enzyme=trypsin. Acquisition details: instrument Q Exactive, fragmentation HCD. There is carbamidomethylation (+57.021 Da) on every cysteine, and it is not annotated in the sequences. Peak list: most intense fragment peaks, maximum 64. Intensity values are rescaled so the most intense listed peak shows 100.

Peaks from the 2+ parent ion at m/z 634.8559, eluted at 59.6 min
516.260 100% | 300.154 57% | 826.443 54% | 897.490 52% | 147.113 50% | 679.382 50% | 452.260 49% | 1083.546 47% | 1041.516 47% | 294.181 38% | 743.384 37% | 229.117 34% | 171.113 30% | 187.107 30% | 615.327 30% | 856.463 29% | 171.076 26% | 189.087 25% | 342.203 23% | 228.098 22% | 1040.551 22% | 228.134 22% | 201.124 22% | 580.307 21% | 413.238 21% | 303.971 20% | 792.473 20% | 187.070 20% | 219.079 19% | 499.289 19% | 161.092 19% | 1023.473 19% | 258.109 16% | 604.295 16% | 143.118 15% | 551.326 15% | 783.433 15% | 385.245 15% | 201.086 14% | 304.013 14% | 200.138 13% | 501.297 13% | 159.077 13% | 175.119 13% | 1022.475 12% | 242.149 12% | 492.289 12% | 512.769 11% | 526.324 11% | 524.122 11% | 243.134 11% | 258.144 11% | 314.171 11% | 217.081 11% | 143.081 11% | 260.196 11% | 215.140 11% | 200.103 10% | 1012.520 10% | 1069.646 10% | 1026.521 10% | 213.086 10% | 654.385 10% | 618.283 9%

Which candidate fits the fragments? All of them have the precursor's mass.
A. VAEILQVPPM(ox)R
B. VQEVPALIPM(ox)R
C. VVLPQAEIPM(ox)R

Best fit: A

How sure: 99%
Peak identities: [(175.12, "y1 +R"), (516.26, "y4 +PPM(ox)"), (615.33, "y5 +V"), (743.38, "y6 +Q"), (856.46, "y7 +L"), (171.11, "b2 +VA"), (300.15, "b3 +E"), (413.24, "b4 +I"), (526.32, "b5 +L"), (654.39, "b6 +Q"), (452.26, "y4-64"), (551.33, "y5-64"), (792.47, "y7-64"), (143.12, "a2"), (385.25, "a4"), (294.18, "internal VPP"), (314.17, "internal AEI")]